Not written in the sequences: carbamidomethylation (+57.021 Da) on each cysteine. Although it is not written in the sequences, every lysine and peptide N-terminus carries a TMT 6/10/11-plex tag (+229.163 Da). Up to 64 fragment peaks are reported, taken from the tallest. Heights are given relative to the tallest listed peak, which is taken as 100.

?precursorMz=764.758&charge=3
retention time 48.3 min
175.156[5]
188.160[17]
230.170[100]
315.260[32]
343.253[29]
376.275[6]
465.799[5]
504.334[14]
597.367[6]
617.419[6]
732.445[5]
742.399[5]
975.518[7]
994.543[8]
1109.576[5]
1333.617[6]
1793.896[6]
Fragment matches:
m/z 376.275: y1
m/z 504.334: y2
m/z 617.419: y3
m/z 732.445: y4
m/z 994.543: y6
m/z 1109.576: y7
m/z 975.518: y13++
m/z 343.253: b1
m/z 315.260: a1
m/z 230.170: intact tag
Possible peptides:
1) IPDGDKVDFDDIQK - very strong, 99%
Modified residues: only the fixed ones
Chemical formula: C94[13C]12H169N20[15N]3O32
Calculated monoisotopic mass: 2291.2618 Da
Explained intensity: 81%
Bonds covered: 7 of 13
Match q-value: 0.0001
Species: Danio rerio
Neutral mass: 2291.252 Da
Residues whose order the peaks leave open: P2-V7, F9-D10

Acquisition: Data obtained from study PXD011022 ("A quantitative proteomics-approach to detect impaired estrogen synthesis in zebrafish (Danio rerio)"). Organism of origin: Danio rerio. Recorded for this sample: material: liver; time: 21 days exposure. Proteins were digested with trypsin. Spectra from Q Exactive.